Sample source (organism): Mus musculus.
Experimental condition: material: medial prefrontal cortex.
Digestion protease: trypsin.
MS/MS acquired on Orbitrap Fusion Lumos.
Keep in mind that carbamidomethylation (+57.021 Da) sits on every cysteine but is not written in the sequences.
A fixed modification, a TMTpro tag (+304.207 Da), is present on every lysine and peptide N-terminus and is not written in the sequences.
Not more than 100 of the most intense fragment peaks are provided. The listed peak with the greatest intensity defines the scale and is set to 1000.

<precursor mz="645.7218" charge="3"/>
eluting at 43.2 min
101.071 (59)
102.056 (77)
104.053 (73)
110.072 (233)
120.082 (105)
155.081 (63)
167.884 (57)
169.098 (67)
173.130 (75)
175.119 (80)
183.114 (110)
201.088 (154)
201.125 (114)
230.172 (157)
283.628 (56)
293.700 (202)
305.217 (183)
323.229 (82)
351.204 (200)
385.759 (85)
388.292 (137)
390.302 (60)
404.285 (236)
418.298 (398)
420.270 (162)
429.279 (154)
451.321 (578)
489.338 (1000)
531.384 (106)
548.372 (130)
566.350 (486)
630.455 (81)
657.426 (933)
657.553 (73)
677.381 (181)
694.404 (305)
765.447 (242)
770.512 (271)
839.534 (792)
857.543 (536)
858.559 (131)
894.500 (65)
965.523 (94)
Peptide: IAPALSIAEAQDK - 99%
Modified residues: only the fixed ones
Molecular formula: C74[13C]14H149N17[15N]4O26
Mass error: +5.3 ppm
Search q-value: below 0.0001
Source protein: Sorting nexin-19 (Snx19, Q6P4T1)
Organism: Mus musculus
Assigned peaks:
ion	m/z
b2	489.338
b4	657.426
b6-H2O	839.534
y1	451.321
b6	857.543
y2	566.350
b1	418.298
y3	694.404
b5	770.512
y4	765.447
tag ion	305.217
y3-NH3	677.381
int. AE	201.088
int. LS	201.125
int. LS-H2O	183.114
y6	965.523
immonium E	102.056
int. LS-CO	173.130
int. AP	169.098
y5	894.500
a1	390.302
immonium Q	101.071